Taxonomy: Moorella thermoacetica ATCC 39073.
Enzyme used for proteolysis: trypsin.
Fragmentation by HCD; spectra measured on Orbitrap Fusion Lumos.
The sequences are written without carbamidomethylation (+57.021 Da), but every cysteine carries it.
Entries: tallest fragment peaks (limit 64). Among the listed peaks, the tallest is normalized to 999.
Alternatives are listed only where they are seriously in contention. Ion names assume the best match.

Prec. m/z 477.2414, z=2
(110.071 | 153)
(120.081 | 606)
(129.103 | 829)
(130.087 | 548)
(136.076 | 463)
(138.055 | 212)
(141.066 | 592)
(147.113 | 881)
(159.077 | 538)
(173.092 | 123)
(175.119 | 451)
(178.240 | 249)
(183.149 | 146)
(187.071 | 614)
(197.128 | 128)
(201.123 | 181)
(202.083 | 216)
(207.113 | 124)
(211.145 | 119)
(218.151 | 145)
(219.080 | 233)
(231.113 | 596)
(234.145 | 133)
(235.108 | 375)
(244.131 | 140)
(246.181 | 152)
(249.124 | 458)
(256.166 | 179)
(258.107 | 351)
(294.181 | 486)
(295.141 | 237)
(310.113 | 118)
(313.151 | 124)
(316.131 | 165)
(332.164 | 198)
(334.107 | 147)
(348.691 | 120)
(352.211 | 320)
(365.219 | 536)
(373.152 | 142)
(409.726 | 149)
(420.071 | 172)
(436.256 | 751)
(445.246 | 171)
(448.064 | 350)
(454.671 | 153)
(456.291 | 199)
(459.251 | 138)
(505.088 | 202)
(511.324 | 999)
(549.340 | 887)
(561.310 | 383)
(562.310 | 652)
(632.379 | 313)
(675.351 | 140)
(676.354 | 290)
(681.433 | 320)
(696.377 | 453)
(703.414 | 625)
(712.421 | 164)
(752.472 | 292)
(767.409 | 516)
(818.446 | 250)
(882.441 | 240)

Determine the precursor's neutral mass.
Multiplying (m/z − 1.00728) by 2 gives a neutral mass of 952.468 Da.

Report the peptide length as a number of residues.
Its length is 9 residues.

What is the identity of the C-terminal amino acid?
Lysine [K].

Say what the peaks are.
147.113 [y1] | 294.181 [y2] | 365.219 [y3] | 436.256 [y4] | 549.340 [y5] | 696.377 [y6] | 348.691 [y6++] | 767.409 [y7] | 882.441 [y8] | 187.071 [b2] | 258.107 [b3] | 129.103 [y1-H2O] | 130.087 [y1-NH3] | 632.379 [y6-CH4SO] | 703.414 [y7-CH4SO] | 818.446 [y8-CH4SO] | 159.077 [a2] | 445.246 [p-CH4SO++] | 256.166 [int. LAA] | 332.164 [int. AM[Oxidation]L] | 334.107 [int. DAM[Oxidation]] | 120.081 [imm. F]

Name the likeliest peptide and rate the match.
ADAM[Oxidation]LAAFK
Estimated confidence: 99%

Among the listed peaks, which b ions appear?
b2 and b3.

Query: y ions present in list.
y1, y2, y3, y4, y5, y6, y7 and y8.

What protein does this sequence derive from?
AIR synthase related protein-like protein (Moth_0697, Q2RKM3), residues 283 to 291; number of other genes with the same peptide: 2.

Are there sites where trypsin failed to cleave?
Missed sites: 0.